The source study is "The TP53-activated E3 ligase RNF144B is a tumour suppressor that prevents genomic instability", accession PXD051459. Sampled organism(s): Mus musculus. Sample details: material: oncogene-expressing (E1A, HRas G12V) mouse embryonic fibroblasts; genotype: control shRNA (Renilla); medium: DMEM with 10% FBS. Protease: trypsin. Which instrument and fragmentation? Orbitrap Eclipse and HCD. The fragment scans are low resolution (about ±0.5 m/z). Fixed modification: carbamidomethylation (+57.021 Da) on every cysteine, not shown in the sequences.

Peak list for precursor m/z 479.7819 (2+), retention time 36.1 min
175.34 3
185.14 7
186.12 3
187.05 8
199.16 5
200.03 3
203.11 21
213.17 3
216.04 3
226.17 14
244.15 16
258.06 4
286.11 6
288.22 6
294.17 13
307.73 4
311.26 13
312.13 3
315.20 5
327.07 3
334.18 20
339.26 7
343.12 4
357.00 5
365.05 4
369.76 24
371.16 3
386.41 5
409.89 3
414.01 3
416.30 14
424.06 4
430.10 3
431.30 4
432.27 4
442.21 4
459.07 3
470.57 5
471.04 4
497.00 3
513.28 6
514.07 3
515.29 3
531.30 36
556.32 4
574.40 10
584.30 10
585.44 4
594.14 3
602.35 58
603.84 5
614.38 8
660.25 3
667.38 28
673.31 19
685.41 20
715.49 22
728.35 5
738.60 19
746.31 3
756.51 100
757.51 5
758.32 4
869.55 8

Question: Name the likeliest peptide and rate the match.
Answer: VSVAALNTLA
How sure: almost certain, 99%
Alternatives: n/a

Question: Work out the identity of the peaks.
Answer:
y2: 203.11
y5: 531.30
y6: 602.35
y7: 673.31
b2: 187.05
b8: 756.51
b9: 869.55
y2-H2O: 185.14
y6-H2O: 584.30
b4-H2O: 339.26
y6-H2O M+1: 585.44
b8 M+1: 757.51

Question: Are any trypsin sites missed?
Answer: No missed cleavages.

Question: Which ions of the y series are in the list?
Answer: y2, y5, y6 and y7.